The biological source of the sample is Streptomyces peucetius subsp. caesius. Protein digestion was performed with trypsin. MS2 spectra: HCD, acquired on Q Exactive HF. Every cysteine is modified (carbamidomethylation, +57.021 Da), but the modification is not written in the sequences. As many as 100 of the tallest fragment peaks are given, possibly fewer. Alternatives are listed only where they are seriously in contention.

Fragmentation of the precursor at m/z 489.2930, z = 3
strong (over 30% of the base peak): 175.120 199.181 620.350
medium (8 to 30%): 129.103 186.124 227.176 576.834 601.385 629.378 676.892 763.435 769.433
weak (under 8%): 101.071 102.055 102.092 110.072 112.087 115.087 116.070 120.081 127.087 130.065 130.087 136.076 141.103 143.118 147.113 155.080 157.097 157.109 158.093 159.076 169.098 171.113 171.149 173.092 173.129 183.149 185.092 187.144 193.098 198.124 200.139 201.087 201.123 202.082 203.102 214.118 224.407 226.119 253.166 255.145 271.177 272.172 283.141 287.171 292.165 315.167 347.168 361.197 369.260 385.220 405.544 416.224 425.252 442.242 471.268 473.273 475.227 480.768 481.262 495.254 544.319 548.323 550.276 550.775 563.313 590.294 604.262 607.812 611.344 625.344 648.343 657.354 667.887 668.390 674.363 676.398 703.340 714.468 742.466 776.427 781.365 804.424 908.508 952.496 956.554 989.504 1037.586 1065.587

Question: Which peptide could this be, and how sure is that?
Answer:
1) LLSGGLRPQAGQLR (99%)

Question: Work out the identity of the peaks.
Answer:
620.350: y12++
199.181: a2+
175.120: y1+
676.892: y13++
769.433: y7+
576.834: y11++
227.176: b2+
226.119: int PQ
158.093: y1-NH3+
143.118: int GL-CO
112.087: imm. R-NH3
611.344: y12-H2O++
201.123: int LS
668.390: y13-H2O++ isotope
667.887: y13-H2O++
101.071: imm. Q
202.082: int SGG
173.129: int LS-CO
171.113: int GL
271.177: y2-NH3+
548.323: y10++
908.508: y8-NH3+
544.319: y5+
157.109: y1-H2O+
198.124: int PQ-CO
385.220: y7++
315.167: int LSGG

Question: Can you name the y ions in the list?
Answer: y1, y5, y7, y10, y11, y12 and y13.